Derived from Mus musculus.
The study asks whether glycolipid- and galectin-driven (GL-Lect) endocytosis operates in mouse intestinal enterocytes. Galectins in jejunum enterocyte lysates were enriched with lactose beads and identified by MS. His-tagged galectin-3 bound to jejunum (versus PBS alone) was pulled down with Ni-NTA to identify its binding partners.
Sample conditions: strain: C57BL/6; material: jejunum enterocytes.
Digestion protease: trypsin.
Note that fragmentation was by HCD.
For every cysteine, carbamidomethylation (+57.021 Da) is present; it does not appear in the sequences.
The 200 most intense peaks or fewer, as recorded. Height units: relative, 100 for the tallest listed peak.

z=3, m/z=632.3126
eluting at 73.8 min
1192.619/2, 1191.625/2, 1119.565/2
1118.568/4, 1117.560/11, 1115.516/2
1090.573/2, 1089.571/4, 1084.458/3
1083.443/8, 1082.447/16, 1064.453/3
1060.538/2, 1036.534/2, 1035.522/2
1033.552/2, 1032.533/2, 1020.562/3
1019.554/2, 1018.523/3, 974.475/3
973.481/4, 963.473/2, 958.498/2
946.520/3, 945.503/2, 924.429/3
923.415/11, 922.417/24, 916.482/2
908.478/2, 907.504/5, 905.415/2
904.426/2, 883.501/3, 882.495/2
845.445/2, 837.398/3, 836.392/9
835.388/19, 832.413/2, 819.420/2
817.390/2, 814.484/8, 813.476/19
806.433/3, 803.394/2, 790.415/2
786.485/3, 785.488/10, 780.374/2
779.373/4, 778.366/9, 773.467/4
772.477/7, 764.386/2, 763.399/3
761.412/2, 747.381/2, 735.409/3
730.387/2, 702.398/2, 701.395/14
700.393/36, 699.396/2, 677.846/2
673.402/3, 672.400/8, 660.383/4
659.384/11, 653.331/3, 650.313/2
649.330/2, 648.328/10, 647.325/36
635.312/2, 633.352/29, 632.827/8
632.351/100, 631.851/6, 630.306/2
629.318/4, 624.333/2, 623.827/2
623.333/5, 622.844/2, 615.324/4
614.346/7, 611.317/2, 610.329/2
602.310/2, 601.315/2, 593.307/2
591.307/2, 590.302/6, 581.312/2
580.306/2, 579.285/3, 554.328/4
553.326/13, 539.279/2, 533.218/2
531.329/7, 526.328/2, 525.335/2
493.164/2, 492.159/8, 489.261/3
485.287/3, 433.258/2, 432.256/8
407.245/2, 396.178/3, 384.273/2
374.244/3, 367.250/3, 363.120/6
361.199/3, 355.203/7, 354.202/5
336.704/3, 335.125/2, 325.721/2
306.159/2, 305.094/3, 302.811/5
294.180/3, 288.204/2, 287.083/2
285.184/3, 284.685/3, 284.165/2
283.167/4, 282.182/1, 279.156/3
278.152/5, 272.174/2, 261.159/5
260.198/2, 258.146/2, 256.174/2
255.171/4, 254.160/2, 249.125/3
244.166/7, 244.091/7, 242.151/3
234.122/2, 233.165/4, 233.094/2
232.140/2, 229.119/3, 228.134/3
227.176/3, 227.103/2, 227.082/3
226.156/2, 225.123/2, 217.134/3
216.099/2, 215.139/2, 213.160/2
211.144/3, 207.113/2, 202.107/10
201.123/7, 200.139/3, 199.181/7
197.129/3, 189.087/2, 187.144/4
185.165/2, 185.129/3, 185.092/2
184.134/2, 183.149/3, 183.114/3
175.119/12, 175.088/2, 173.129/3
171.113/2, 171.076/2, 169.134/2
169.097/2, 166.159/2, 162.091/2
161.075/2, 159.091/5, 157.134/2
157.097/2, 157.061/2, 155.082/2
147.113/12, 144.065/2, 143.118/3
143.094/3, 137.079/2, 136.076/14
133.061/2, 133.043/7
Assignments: 175.12 y1 +R; 361.20 y2 +W; 489.26 y3 +Q; 590.30 y4 +T; 647.33 y5 +G; 778.37 y6 +M; 835.39 y7 +G; 922.42 y8 +S; 1082.45 y9 +C; 254.16 b2 +RP; 553.33 b4 +LW; 700.39 b5 +F; 813.48 b6 +I; 407.25 b6++; 1060.54 b8 +CS; 1117.56 b9 +G; 629.32 y5-H2O; 533.22 y9-NH3++; 672.40 a5; 1089.57 a9; 287.08 CSG-H2O internal; 305.09 CSG internal; 133.04 immonium C(cam); 159.09 immonium W; 554.33 b4 isotope; 591.31 y4 isotope; 648.33 y5 isotope; 649.33 y5 2nd isotope; 673.40 a5 isotope; 701.40 b5 isotope; 702.40 b5 2nd isotope; 779.37 y6 isotope; 780.37 y6 2nd isotope; 814.48 b6 isotope; 836.39 y7 isotope; 837.40 y7 2nd isotope; 923.42 y8 isotope; 1083.44 y9 isotope; 1090.57 a9 isotope; 1118.57 b9 isotope; 1119.57 b9 2nd isotope
ID: RPLWFICSGMGTQWR 99%
Modifications: only the fixed ones
Molecular formula: C86H127N25O20S2
Precursor mass error: +1.5 ppm
Share of listed intensity explained: 35%
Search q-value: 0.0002
Order not shown by the fragments: R1-P2, L3-W4